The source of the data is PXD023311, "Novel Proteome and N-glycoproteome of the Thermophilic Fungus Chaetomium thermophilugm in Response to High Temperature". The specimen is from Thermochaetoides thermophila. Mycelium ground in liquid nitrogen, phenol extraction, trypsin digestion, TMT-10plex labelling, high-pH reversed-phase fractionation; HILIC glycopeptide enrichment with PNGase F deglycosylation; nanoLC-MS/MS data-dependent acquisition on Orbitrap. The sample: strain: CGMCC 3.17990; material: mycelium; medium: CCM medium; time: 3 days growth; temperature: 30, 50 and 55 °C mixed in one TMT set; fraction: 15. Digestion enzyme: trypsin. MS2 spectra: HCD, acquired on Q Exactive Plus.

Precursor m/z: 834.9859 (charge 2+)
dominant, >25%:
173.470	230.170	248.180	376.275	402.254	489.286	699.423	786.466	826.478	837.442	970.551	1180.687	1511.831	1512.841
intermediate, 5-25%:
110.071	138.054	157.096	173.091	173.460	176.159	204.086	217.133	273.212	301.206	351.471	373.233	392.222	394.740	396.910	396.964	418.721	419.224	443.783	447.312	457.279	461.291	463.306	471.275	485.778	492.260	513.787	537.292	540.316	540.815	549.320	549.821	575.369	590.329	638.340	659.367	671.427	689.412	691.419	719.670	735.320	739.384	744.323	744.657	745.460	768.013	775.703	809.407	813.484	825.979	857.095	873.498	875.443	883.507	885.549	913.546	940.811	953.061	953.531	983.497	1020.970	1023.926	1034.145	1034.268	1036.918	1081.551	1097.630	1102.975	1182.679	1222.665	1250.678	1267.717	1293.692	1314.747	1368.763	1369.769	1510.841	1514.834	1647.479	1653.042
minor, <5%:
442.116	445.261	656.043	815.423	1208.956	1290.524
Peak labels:
m/z 376.28: y1 +K[+229.1629]
m/z 447.31: y2 +A
m/z 575.37: y3 +Q
m/z 689.41: y4 +N
m/z 786.47: y5 +P
m/z 873.50: y6 +S
m/z 970.55: y7 +P
m/z 485.78: y7++
m/z 1180.69: y9 +PL
m/z 1267.72: y10 +S
m/z 1368.76: y11 +T
m/z 301.21: b1 +[+229.1629]-A
m/z 402.25: b2 +T
m/z 489.29: b3 +S
m/z 699.42: b5 +PL
m/z 883.51: b7 +PS
m/z 1222.67: b10 +PNQ
m/z 1293.69: b11 +A
m/z 953.53: y7-NH3
m/z 471.28: b3-H2O
m/z 273.21: a1
m/z 461.29: a3
m/z 671.43: a5
m/z 825.98: precursor-H2O++
m/z 826.48: precursor-NH3++
m/z 230.17: whole tag
m/z 1369.77: y11 isotope
Matches:
  [+229.1629]-ATSPLPSPNQAK[+229.1629]	0.99
PTMs: a TMT 6/10/11-plex tag on the N-terminus and a TMT 6/10/11-plex tag on K12 | Calculated mass: 1667.9612 Da | Precursor error: -2.4 ppm | Explained intensity: 48% | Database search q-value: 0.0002 | From protein: Calponin-homology (CH) domain-containing protein (CTHT_0023450, G0S4T4) | Organism: Chaetomium thermophilum | Precursor neutral mass: 1667.957 Da | Order not fixed by the main ion series: P4-L5